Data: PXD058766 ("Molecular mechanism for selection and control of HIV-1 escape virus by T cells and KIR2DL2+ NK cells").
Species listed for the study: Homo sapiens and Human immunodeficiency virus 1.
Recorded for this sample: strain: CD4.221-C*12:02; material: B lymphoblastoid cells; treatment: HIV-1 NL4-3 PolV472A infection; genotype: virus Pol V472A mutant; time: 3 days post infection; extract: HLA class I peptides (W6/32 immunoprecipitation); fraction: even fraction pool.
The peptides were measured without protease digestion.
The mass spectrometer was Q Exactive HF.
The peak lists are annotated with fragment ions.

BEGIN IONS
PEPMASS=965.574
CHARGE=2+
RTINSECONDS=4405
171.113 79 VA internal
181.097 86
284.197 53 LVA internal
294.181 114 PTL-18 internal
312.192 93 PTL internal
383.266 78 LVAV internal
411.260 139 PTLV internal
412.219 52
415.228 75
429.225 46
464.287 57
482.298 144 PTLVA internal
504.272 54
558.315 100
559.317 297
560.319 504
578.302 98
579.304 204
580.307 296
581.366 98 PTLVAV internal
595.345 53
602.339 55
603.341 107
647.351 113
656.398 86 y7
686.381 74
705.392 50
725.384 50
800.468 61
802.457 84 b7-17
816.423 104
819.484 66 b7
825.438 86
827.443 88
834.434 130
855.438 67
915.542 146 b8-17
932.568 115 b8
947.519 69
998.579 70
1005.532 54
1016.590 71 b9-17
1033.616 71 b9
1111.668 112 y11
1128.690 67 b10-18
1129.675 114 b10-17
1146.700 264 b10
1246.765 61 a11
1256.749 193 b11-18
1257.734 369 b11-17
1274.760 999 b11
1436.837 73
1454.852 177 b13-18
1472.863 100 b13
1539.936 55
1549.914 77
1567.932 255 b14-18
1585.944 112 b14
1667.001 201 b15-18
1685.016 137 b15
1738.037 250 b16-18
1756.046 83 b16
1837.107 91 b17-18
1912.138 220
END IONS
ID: QPPRQVILTLQPTLVAVG (0.99)
Calculated monoisotopic mass: 1929.1411 Da | Intensity explained: 59% | Bond coverage: 9 of 17 | Protein match: Intercellular adhesion molecule 2 (ICAM2, P13598) | Position in protein: 110-127 | Organism: Homo sapiens | Measured neutral mass: 1929.133 Da